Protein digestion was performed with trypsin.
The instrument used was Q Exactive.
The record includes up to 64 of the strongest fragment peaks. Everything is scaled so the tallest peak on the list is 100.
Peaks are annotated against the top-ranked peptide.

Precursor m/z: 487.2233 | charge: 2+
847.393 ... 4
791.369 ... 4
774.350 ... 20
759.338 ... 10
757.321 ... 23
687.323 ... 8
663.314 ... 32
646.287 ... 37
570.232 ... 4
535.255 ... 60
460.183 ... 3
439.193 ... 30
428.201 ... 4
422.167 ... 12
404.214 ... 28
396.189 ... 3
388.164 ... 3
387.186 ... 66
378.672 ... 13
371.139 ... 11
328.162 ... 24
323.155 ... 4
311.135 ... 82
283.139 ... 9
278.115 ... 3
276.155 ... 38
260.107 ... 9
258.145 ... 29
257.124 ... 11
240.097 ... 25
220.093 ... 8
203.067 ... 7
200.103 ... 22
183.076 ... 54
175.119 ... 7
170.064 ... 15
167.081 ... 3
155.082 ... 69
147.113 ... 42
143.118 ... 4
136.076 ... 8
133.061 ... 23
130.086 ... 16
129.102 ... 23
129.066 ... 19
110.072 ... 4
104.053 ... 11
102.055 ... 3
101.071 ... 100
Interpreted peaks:
ion	m/z
y(1)	147.113
y(2)	276.155
y(3)	404.214
y(4)	535.255
y(5)	663.314
y(6)	791.369
y(6)^2	396.189
b(2)	183.076
b(3)	311.135
b(4)	439.193
b(5)	570.232
y(1)-18	129.102
y(1)-17	130.086
y(2)-18	258.145
y(3)-17	387.186
y(5)-17	646.287
y(5)-18^2	323.155
y(6)-17	774.350
b(4)-17	422.167
a(2)	155.082
a(3)	283.139
internal AQ	200.103
internal QQ	257.124
internal QM	260.107
internal AQQ	328.162
internal QQM	388.164
imm. Q	101.071
imm. E	102.055
imm. M	104.053
First choice: [Gln->pyro-Glu]-QAQQMQEK
Estimated confidence: 0.99
Modified residues: cyclisation to pyroglutamate on the N-terminus
Formula: C39H64N12O15S
Monoisotopic mass: 972.4335 Da
Precursor mass error: -1.5 ppm
Share of listed intensity explained: 81%